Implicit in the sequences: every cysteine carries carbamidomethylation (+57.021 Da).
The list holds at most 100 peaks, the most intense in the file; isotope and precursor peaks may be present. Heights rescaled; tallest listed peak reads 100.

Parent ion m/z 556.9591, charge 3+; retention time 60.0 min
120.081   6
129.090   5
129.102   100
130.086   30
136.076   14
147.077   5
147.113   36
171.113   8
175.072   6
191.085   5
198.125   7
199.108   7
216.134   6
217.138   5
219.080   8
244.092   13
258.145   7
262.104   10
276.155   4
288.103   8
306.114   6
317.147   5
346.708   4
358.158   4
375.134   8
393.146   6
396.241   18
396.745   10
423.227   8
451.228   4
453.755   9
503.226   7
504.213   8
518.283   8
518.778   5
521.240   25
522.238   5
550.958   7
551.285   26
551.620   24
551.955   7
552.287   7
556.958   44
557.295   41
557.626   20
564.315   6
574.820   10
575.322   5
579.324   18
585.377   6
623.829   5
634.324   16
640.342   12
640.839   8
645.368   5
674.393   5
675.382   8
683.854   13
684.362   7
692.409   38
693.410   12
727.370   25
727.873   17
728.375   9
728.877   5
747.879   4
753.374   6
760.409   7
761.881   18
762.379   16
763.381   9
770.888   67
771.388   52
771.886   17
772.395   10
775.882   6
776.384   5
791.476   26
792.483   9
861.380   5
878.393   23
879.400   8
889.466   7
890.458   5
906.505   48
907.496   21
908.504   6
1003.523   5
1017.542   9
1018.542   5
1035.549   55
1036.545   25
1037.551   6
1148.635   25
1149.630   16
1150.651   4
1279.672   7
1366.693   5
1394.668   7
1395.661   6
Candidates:
  KSSSMLEDVLRFEK (high)
Mods: none
Calculated mass: 1667.8553 Da
Mass error: +0.1 ppm
Explained intensity: 87%
Bond coverage: 13 of 13
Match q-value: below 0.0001
Neutral mass: 1667.855 Da
Order taken from the database: none
Matched peaks:
- y1-H2O, 129.10
- y13++, 770.89
- y8, 1035.55
- y13++ isotope, 771.39
- y7, 906.51
- precursor+++, 556.96
- precursor+++ isotope, 557.30
- y5, 692.41
- y1, 147.11
- y1-NH3, 130.09
- y6, 791.48
- precursor-NH3+++, 551.29
- y12++, 727.37
- b5, 521.24
- y8 isotope, 1036.55
- y9, 1148.64
- precursor-NH3+++ isotope, 551.62
- b8, 878.39
- precursor+++ 2nd isotope, 557.63
- b13++, 761.88
- y6++, 396.24
- y4, 579.32
- y12++ isotope, 727.87
- y13++ 2nd isotope, 771.89
- b6, 634.32
- b13++ isotope, 762.38
- y9 isotope, 1149.63
- y11++, 683.85
- internal SSS-H2O, 244.09
- y10++, 640.34
- y5 isotope, 693.41
- y6++ isotope, 396.75
- internal SSS, 262.10
- y9++, 574.82
- y8-H2O, 1017.54
- y6 isotope, 792.48
- y12++ 2nd isotope, 728.38
- y7++, 453.76
- internal SSM-H2O, 288.10
- b5-NH3, 504.21
- internal SM, 219.08
- y10++ isotope, 640.84
- y5-NH3, 675.38
- y8++, 518.28
- y3, 423.23
- b8 isotope, 879.40
- b5-H2O, 503.23
- precursor-H2O+++, 550.96
- precursor-NH3+++ 3rd isotope, 552.29
- y2-H2O, 258.15
- precursor-NH3+++ 2nd isotope, 551.96
- b2-H2O, 198.13
- y10, 1279.67
- b2-NH3, 199.11
- internal SSSM, 393.15
- y8 2nd isotope, 1037.55
- F immonium, 120.08
- internal SS, 175.07
- b2, 216.13
- b13-NH3++, 753.37
- internal SSM, 306.11
- y8-H2O isotope, 1018.54
- y5-H2O, 674.39
- b11++, 623.83
- b5 isotope, 522.24
- y9++ isotope, 575.32
- internal SM-CO, 191.09
- y11, 1366.69
- y12++ 3rd isotope, 728.88
- internal SS-CO, 147.08
- internal LED, 358.16
- y5++, 346.71
- y2, 276.16

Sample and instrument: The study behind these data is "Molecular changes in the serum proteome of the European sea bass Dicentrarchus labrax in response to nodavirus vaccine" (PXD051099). The specimen is from Dicentrarchus labrax. Sample details: material: blood serum. Cleaved with trypsin. These spectra were measured on Orbitrap Exploris 480.